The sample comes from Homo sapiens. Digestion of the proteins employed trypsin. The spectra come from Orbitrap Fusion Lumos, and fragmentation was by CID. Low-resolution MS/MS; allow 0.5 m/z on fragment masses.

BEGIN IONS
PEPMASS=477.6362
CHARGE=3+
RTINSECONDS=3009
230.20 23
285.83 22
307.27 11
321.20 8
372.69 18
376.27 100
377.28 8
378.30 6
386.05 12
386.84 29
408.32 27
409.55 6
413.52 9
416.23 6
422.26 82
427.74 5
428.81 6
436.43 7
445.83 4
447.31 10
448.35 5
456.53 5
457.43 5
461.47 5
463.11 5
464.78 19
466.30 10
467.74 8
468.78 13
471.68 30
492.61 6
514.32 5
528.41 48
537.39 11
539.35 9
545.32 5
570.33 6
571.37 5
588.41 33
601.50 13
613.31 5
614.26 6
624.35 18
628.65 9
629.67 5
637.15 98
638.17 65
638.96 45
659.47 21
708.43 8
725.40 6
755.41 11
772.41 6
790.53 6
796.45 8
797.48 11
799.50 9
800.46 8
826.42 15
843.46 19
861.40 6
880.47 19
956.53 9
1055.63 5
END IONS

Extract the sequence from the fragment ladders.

Given a precursor m/z of 477.6362 and a charge of 3+, the neutral mass equals 1429.887 Da.

Stepping through the y ions from the C-terminus, beginning from water plus a proton (19.018):
y1 376.27: +357.25 = K(+229.16)
y3 588.41: +212.14 = tentatively D + P, or L/I + V, order unknown
y4 659.47: +71.06 = A
y5 790.53: +131.06 = M
y6 861.40: +70.87 = A
End of the y ladder to MH+: 569.49 = residues left unassigned

b series, N-terminal residue first, counted from a proton (1.007):
b ion 570.33: +569.32 = residues left unassigned
b ion 772.41: +202.08 = tentatively A + M, or D + S, or T + T, order unknown
b ion 843.46: +71.05 = A
b ion 956.53: +113.07 = L/I
b ion 1055.63: +99.10 = V
Step from the last b ion to MH+ less water: 357.25 = K(+229.16)

These singly charged ions give only part of the sequence: [569.32 Da]AMALVK[TMT6plex]. L stands for leucine or isoleucine, which have the same mass.

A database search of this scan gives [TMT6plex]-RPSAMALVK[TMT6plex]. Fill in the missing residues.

569.32: [TMT6plex]-RPS, 569.349 by calculation
Peptide mass: 1429.884 Da (calculated).

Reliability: secure, 99%
Peaks accounted for: 285.83 [b3++]; 321.20 [b4++]; 376.27 [y1]; 377.28 [y1 iso1]; 386.84 [b5++]; 422.26 [b6++]; 471.68 [prec-H2O+++]; 514.32 [y8-H2O++]; 528.41 [b8++]; 570.33 [b3]; 588.41 [y3]; 624.35 [b4-NH3]; 659.47 [y4]; 755.41 [b5-NH3]; 772.41 [b5]; 790.53 [y5]; 826.42 [b6-NH3]; 843.46 [b6]; 861.40 [y6]; 956.53 [b7]; 1055.63 [b8]